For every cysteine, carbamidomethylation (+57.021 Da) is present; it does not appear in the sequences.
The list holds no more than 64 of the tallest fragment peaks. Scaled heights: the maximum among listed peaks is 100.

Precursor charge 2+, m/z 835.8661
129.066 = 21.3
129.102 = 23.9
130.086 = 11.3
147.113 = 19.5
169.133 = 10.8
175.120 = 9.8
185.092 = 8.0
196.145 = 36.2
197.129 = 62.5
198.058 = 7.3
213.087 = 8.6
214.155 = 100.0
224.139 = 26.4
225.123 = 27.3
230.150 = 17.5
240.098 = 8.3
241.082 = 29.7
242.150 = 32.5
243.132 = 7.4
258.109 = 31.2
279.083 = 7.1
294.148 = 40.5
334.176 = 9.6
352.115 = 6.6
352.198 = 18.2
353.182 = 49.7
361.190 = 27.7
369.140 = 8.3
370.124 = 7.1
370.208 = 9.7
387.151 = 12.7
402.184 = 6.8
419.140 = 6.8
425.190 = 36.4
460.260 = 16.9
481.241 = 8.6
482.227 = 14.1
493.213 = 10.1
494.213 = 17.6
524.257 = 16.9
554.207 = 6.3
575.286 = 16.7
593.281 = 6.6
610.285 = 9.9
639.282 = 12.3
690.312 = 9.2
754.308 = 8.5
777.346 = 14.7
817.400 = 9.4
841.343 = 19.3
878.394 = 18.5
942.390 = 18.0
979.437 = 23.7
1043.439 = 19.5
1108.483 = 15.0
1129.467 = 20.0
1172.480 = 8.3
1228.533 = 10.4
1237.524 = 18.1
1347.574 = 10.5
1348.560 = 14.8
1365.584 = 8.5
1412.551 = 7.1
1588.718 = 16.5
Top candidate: QIQEETTSDETMMK, confident, 99%
Error: +0.1 ppm
Explained intensity: 41%
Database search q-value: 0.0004
Organism: Trichoplusia ni
Observed mass: 1669.718 Da
Residues whose order the peaks leave open: Q1-I2, E10-M13
Peaks accounted for:
  129.102 y1-H2O
  130.086 y1-NH3
  147.113 y1
  214.155 a2
  224.139 b2-H2O
  225.123 b2-NH3
  242.150 b2
  352.198 b3-H2O
  353.182 b3-NH3
  369.140 internal-QEE-H2O
  370.208 b3
  387.151 internal-QEE
  481.241 b4-H2O
  482.227 b4-NH3
  493.213 y4-NH3
  610.285 b5-H2O
  639.282 y5
  754.308 y6
  841.343 y7
  942.390 y8
  1043.439 y9
  1172.480 y10
  1412.551 y12-NH3

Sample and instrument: The study's record names Spodoptera frugiperda and Trichoplusia ni. Recorded for this sample: strain: Sf21; material: cells; extract: tryptic peptides, high pH reversed-phase prefractionated; method: MaxQuant Andromeda peak list, HCD FTMS. Peptides were produced with trypsin as the protease. Peaks come from MaxQuant's processed lists, in which most multiply charged fragments are given as 1+.